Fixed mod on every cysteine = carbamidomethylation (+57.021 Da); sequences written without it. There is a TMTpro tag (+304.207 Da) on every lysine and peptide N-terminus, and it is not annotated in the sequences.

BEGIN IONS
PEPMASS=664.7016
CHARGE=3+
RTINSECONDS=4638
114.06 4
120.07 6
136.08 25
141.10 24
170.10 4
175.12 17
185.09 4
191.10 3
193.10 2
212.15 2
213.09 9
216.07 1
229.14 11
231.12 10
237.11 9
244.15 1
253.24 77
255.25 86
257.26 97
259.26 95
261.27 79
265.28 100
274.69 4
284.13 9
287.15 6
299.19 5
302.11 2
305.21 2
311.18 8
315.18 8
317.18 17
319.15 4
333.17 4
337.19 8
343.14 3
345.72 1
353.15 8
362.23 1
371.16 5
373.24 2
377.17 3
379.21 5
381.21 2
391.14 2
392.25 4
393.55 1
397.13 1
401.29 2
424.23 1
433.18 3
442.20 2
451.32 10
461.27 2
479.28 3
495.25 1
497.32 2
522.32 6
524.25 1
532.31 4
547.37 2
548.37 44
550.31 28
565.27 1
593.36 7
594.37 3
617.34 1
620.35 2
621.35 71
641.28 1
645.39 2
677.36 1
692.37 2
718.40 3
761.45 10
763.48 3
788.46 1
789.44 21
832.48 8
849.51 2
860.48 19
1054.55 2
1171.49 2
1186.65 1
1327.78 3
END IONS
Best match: SSAAPAAPDASVDPK
Match confidence: 0.99
Monoisotopic mass: 1991.0821 Da
Intensity explained: 25%
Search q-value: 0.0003
Peak assignments:
274.69: y2^2+
305.21: cleaved tag
337.19: int. PAAP
392.25: b1
451.32: y1
461.27: b2-H2O
479.28: b2
522.32: a3
532.31: b3-H2O
548.37: y2
550.31: b3
593.36: a4
621.35: b4
645.39: y3-H2O
677.36: y11-H2O^2+
718.40: b5
761.45: a6
789.44: b6
832.48: y5-NH3
849.51: y5
860.48: b7
1054.55: b9-H2O
1186.65: y9-NH3

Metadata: The origin of the sample is Cricetulus griseus. Conditions of this sample: run type: fraction series; strain: CHO-K1 GS; material: cells; extract: tryptic peptides, high pH reversed-phase fraction; fraction: fraction 2. Peptides were generated by digestion with trypsin. Instrument: timsTOF Pro.